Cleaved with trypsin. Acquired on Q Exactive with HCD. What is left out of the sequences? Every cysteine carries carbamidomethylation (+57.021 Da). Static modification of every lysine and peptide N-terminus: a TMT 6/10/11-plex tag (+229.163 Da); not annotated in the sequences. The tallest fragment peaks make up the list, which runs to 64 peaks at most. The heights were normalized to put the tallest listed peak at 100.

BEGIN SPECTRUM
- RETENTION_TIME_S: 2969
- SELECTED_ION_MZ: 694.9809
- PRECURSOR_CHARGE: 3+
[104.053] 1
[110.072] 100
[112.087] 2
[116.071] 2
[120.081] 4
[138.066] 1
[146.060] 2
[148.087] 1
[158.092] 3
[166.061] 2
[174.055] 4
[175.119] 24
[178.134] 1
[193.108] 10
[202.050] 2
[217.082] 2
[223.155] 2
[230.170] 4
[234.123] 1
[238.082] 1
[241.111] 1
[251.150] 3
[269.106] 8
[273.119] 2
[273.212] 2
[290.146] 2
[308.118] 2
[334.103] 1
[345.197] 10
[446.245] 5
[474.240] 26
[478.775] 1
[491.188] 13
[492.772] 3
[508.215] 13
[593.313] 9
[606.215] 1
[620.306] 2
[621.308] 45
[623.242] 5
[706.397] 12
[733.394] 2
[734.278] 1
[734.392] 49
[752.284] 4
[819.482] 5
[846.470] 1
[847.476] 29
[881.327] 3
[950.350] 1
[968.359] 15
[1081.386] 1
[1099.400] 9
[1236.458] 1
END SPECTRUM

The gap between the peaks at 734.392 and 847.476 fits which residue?
A difference of 113.084 is observed; it matches leucine or isoleucine (L/I), residue mass 113.084.

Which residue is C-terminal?
Arginine (R)

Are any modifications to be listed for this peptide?
Yes, this peptide carries dioxidation on W12.

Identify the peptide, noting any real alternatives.
DEFLLHMSEEDW(+31.99)DR
Probability correct: 90%

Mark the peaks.
104.053 = imm M | 110.072 = imm H | 112.087 = imm R-NH3 | 120.081 = imm F | 158.092 = y1-NH3 | 175.119 = y1 | 217.082 = internal SE | 223.155 = internal LH-CO | 230.170 = intact tag | 241.111 = internal HM-CO | 251.150 = internal LH | 269.106 = internal HM | 273.119 = y2-NH3 | 290.146 = y2 | 334.103 = internal DW(+31.99) | 345.197 = b1 | 446.245 = a2 | 474.240 = b2 | 491.188 = y3-NH3 | 492.772 = b6++ | 508.215 = y3 | 593.313 = a3 | 606.215 = y4-NH3 | 621.308 = b3 | 623.242 = y4 | 706.397 = a4 | 734.278 = y5-H2O | 734.392 = b4 | 752.284 = y5 | 819.482 = a5 | 847.476 = b5 | 881.327 = y6 | 950.350 = y7-H2O | 968.359 = y7 | 1081.386 = y8-H2O | 1099.400 = y8 | 1236.458 = y9

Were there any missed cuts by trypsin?
No missed sites.

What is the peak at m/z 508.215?
The peak at m/z 508.215 is the ion y3, which here means the last 3 residues (WDR), charge 1+.